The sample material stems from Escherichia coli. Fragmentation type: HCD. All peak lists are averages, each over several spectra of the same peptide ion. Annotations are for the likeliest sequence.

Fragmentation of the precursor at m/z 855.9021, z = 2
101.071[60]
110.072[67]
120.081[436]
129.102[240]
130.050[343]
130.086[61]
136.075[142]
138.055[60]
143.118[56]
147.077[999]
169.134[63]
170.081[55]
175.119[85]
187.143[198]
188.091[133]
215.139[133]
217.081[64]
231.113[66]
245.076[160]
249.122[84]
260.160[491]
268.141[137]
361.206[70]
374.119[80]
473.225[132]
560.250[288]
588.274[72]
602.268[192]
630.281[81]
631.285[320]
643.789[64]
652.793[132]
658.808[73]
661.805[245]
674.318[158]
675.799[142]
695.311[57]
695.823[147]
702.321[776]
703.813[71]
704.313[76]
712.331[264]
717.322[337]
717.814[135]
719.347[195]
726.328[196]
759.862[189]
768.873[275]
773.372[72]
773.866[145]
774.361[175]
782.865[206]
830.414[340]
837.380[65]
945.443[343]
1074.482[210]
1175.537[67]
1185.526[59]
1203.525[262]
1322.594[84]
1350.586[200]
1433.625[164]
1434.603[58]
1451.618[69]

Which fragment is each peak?
y1+ +Q	147.077
y2+ +L	260.160
y3+ +T	361.206
b2+ +Q(pyro)R	268.141
b4+ +YE	560.250
b5+ +A	631.285
b6+ +A	702.321
b7+ +K	830.414
b8+ +D	945.443
b8++	473.225
b9+ +E	1074.482
b10+ +E	1203.525
b10++	602.268
b11+ +F	1350.586
b11++	675.799
b12++ +T	726.328
b13++ +L	782.865
y1-NH3+	130.050
b10-H2O+	1185.526
b12-H2O+	1433.625
b12-NH3+	1434.603
b12-H2O++	717.322
b12-NH3++	717.814
b13-H2O++	773.866
b13-NH3++	774.361
a6+	674.318
a10+	1175.537
a11+	1322.594
TL-CO internal	187.143
TL internal	215.139
DE-CO internal	217.081
FT-H2O internal	231.113
DE internal	245.076
FT internal	249.122
DEE internal	374.119
imm. Q	101.071
imm. F	120.081
imm. Y	136.075

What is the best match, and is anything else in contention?
Q(pyro)RYEAAKDEEFTLQ
Estimated confidence: 0.99
Other contenders: none found

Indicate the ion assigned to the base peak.
mz=147.077; ion=y1+; description=the last residue (Q), charge 1+

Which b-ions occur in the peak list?
b2, b4, b5, b6, b7, b8, b9, b10, b11, b12 and b13.

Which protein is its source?
Serine/threonine kinase YeaG (yeaG, P0ACY3), residues 9 to 22.

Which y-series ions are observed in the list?
y1, y2 and y3.